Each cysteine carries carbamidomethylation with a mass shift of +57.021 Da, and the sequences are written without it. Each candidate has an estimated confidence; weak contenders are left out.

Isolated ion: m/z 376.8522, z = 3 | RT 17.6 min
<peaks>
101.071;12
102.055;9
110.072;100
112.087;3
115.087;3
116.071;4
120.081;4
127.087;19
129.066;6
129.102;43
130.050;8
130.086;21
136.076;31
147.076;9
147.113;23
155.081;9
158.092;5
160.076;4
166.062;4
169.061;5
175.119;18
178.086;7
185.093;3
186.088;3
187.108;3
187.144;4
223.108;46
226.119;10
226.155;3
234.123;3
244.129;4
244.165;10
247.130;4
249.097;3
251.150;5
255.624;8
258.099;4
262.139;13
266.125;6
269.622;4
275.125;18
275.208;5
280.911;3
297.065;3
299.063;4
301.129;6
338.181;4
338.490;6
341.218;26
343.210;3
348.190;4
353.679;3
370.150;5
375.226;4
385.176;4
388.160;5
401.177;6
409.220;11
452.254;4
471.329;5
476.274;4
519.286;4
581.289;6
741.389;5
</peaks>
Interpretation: SYHHQTIDK
ID confidence: 0.99
Molecular formula: C49H73N15O16
Theoretical neutral mass: 1127.5360 Da
Precursor error: -1.1 ppm
Intensity explained: 55%
Cleavages seen: 5 of 8
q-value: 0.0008
Measured neutral mass: 1127.535 Da
Residues the ladder does not order: S1-H3, H4-Q5
Assigned peaks:
- Q immonium, 101.071
- H immonium, 110.072
- y1-H2O, 129.102
- y1-NH3, 130.086
- Y immonium, 136.076
- y1, 147.113
- a2, 223.108
- y2-H2O, 244.129
- HH-CO internal, 247.130
- y2, 262.139
- HQ internal, 266.125
- HH internal, 275.125
- YH internal, 301.129
- b3-H2O, 370.150
- y3, 375.226
- b3, 388.160
- y4, 476.274
- y6, 741.389

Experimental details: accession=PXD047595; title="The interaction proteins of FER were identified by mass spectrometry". Source species: Arabidopsis thaliana. Bead-bound IP proteins denatured in GdmCl, filter-aided (10 kDa) trypsin digestion, C18 StageTip desalting; nano-LC C18 90 min gradient on Q Exactive Plus, top-20 DDA HCD. Experimental condition: genotype: FER-GFP transgenic; treatment: FER-GFP pull-down. Proteins were subjected to digestion with trypsin. These are HCD spectra acquired on Q Exactive Plus.